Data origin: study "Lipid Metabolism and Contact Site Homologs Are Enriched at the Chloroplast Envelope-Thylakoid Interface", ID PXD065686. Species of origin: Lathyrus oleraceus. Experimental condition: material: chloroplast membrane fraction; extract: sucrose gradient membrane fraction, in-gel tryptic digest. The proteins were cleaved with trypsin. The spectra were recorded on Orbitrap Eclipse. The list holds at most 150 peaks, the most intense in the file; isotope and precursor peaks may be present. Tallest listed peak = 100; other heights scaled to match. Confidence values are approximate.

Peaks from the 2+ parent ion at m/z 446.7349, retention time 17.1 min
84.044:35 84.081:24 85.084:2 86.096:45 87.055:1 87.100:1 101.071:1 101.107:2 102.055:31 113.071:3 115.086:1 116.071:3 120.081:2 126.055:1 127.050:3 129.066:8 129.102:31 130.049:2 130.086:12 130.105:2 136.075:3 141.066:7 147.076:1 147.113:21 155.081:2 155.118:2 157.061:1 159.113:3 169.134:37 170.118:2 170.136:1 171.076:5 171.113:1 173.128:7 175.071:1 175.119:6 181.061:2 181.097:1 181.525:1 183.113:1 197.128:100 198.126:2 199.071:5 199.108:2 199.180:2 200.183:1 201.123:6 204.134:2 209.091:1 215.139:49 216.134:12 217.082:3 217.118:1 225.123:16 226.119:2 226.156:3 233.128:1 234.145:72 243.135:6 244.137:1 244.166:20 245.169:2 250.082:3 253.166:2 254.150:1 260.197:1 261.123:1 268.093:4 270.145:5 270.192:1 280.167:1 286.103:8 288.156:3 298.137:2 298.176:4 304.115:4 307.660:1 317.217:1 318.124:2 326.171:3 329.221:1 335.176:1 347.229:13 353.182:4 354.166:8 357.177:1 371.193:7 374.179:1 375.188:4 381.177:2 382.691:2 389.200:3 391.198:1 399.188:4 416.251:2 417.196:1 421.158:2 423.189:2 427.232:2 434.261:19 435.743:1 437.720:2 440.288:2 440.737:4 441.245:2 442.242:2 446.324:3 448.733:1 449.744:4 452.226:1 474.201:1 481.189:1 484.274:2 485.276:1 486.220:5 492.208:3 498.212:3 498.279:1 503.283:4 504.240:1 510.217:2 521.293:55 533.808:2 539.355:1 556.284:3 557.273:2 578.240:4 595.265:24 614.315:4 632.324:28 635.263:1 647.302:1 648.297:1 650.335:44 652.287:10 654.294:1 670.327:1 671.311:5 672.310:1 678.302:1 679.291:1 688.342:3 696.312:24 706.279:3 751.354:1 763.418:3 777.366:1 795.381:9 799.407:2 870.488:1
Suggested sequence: ELESSISK (confidence 99%)
Bond coverage: 7 of 7
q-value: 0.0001
Taxon: Pisum sativum
Observed mass: 891.455 Da
Annotation:
84.044	E-H2O immonium
84.081	K-NH3 immonium
85.084	K-NH3 immonium M+1
86.096	L/I immonium
87.100	L/I immonium M+1
101.107	K immonium
102.055	a(1)
129.102	y(1)-H2O
130.086	y(1)-NH3
130.105	y(1)-H2O M+1
147.076	int(SS-CO)
147.113	y(1)
157.061	int(SS-H2O)
173.128	int(SI-CO)
175.071	int(SS)
183.113	int(SI-H2O)
199.071	int(ES-H2O)
201.123	int(SI)
215.139	a(2)
216.134	y(2)-H2O
217.082	int(ES)
217.118	y(2)-NH3
225.123	b(2)-H2O
234.145	y(2)
243.135	b(2)
244.137	b(2) M+1
270.145	int(SSI-H2O)
286.103	int(ESS-H2O)
288.156	int(SSI)
304.115	int(ESS)
329.221	y(3)-H2O
347.229	y(3)
354.166	b(3)-H2O
375.188	int(SSIS)
416.251	y(4)-H2O
417.196	int(LESS)
434.261	y(4)
503.283	y(5)-H2O
521.293	y(5)
632.324	y(6)-H2O
650.335	y(6)
763.418	y(7)